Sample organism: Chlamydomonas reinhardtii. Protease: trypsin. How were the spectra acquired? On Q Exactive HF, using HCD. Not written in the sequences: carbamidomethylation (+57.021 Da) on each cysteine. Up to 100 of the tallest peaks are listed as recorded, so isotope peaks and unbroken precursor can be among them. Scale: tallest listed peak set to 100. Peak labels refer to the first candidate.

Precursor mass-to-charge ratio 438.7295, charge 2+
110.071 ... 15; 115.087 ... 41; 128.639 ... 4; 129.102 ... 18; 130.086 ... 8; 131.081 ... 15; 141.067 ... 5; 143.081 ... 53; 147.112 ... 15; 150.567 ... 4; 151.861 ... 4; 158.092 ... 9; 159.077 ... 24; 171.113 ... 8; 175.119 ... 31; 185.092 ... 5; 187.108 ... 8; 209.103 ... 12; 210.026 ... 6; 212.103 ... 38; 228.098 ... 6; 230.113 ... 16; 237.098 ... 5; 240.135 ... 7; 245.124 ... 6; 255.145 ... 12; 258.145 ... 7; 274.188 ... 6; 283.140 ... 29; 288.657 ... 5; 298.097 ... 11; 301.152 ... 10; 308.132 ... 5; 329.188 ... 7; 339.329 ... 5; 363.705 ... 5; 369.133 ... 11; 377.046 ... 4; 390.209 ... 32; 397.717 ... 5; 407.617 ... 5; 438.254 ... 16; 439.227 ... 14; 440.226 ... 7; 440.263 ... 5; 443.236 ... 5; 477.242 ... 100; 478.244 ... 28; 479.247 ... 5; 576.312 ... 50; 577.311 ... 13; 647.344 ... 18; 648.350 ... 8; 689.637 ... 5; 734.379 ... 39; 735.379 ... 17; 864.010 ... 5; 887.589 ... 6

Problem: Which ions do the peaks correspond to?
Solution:
115.09,a2+
131.08,AS-CO internal
141.07,AS-H2O internal
143.08,b2+
158.09,y1-NH3+
159.08,AS internal
171.11,AV internal
175.12,y1+
187.11,VS internal
212.10,b3-H2O+
230.11,b3+
240.14,SAV-H2O internal
245.12,y2-NH3+
258.15,SAV internal
283.14,b4-H2O+
288.66,y6++
301.15,b4+
390.21,y4+
477.24,y5+
478.24,y5+ 13C
479.25,y5+ 13C2
576.31,y6+
577.31,y6+ 13C
647.34,y7+
648.35,y7+ 13C
734.38,y8+
735.38,y8+ 13C

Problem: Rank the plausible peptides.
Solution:
- AASAVSGASR - 0.99

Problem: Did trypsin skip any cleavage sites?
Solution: None present.

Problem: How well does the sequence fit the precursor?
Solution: Theoretical m/z = 438.7303, thus error = -1.9 ppm.

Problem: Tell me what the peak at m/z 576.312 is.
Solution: The m/z 576.312 peak is y6+, meaning the last 6 residues (VSGASR), charge 1+.

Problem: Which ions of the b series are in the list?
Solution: b2, b3 and b4.